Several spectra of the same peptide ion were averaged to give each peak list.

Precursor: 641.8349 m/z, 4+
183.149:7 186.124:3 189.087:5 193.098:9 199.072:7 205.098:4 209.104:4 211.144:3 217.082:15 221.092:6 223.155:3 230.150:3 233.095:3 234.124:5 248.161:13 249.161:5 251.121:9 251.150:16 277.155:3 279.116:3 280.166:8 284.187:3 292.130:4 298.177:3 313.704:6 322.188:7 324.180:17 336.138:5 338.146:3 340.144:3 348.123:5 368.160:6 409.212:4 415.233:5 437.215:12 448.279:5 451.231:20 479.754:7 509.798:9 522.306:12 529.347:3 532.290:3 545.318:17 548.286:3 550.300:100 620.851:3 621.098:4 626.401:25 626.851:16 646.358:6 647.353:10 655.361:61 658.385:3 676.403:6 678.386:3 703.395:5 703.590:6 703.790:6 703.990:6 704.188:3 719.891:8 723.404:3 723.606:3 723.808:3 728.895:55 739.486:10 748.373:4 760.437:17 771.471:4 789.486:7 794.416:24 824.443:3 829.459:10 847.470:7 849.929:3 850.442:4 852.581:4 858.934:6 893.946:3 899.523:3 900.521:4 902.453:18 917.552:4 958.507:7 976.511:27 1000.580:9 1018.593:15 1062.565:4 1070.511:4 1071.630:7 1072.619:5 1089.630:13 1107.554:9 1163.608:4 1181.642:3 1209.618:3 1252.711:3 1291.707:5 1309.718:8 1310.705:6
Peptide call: IHAEVPLSEM(ox)FGYAT(cam)QLRSLTK
Reliability: near certain
Explained intensity: 38%
Cleavages seen: 11 of 21
Matched peaks: 223.155 [a2], 230.150 [y2-18], 248.161 [y2], 249.161 [y2 13C], 251.150 [b2], 280.166 [int. PLS-18], 292.130 [int. GYA], 298.177 [int. PLS], 322.188 [b3], 324.180 [b6^2], 338.146 [int. HAE], 368.160 [int. FGY], 415.233 [b8-18^2], 437.215 [int. HAEV], 448.279 [y4], 451.231 [b4], 479.754 [b9-18^2], 522.306 [a5], 532.290 [b5-18], 550.300 [b5], 647.353 [b6], 760.437 [b7], 829.459 [b8-18], 847.470 [b8], 893.946 [y15-18^2], 958.507 [b9-18], 976.511 [b9], 1209.618 [b21^2]

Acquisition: Species: Escherichia coli. Dissociation method: HCD.